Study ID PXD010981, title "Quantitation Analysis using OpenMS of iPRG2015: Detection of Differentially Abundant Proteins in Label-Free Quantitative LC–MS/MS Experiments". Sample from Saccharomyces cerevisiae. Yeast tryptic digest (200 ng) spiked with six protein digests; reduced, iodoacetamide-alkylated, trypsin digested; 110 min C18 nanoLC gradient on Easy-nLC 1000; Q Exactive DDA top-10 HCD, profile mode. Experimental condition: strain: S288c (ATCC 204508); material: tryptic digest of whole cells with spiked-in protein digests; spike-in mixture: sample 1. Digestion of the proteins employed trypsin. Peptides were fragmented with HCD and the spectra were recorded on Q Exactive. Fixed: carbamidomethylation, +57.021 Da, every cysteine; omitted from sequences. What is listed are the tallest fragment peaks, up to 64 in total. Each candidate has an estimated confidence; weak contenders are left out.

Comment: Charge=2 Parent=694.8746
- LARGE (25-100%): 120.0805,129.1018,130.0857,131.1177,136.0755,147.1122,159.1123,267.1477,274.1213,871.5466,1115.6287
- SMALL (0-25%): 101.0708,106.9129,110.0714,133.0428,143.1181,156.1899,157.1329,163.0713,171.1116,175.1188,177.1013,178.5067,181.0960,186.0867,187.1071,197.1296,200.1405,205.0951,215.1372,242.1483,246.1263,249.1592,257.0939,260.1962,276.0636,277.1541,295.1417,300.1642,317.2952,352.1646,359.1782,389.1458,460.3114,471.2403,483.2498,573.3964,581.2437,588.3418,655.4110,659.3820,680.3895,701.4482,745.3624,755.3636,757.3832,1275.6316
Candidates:
  LCDEGIQLSLIK (99%)
Mods: only the fixed ones
Molecular formula: C60H105N15O20S
Monoisotopic mass: 1387.7381 Da
Mass error: -2.5 ppm
Cleavages seen: 7 of 11
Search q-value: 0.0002
From protein: SAGA complex/NuA4 acetyltransferase complex subunit TRA1 (TRA1, P38811)
Residues: 2816-2827
Order not shown by the fragments: L1-C2, E4-I6, S9-L10
Peak identities: 147.1122: y1+ | 260.1962: y2+ | 460.3114: y4+ | 573.3964: y5+ | 701.4482: y6+ | 1115.6287: y10+ | 274.1213: b2+ | 389.1458: b3+ | 129.1018: y1-H2O+ | 130.0857: y1-NH3+ | 246.1263: a2+ | 101.0708: Imm-Q | 133.0428: Imm-C(cam)